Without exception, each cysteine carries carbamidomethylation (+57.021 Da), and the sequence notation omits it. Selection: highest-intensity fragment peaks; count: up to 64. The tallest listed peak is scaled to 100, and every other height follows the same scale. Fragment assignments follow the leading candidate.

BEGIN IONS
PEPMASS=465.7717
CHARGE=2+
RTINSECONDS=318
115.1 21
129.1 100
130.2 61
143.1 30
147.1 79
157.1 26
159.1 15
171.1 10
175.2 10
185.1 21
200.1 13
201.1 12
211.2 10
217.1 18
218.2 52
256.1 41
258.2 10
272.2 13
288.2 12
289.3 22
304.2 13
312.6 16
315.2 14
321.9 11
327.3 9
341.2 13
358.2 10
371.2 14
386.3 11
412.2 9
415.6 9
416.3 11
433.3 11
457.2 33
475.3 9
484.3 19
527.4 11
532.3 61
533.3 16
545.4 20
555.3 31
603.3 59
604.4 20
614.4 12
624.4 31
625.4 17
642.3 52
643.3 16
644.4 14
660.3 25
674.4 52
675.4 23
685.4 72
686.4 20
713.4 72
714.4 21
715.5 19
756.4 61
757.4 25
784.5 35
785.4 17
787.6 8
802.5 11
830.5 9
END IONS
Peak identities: 147.1 (y1) | 218.2 (y2) | 289.3 (y3) | 371.2 (b3) | 484.3 (b4) | 555.3 (b5) | 642.3 (b6) | 713.4 (b7) | 784.5 (b8) | 200.1 (y2-H2O) | 358.2 (y4-H2O) | 624.4 (b6-H2O) | 527.4 (a5) | 129.1 (a1 or y1-H2O) | 272.2 (b2 or y3-NH3) | 457.2 (prec-H2O++) | 643.3 (b6 isotope) | 714.4 (b7 isotope) | 785.4 (b8 isotope)
Interpretation: RDVLASAAK (prob. 0.99)
Elemental formula: C39H71N13O13 | Error: -0.6 ppm | Bonds covered: 6 of 8 | From protein: Beta-lactamase (blaCTX-M-15, A0A348AW30) | Residues: 277-285 | Organism: Escherichia coli | Residues whose order the peaks leave open: R1-V3

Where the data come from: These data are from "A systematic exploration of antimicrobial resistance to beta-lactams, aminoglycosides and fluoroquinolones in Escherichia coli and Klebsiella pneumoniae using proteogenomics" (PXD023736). This one is from Escherichia coli. Experimental condition: material: cell pellet; medium: Mueller-Hinton II broth; time: overnight culture. Protease: trypsin. MS2 spectra: HCD, acquired on Orbitrap Fusion Lumos. Fragment tolerance: 0.5 m/z.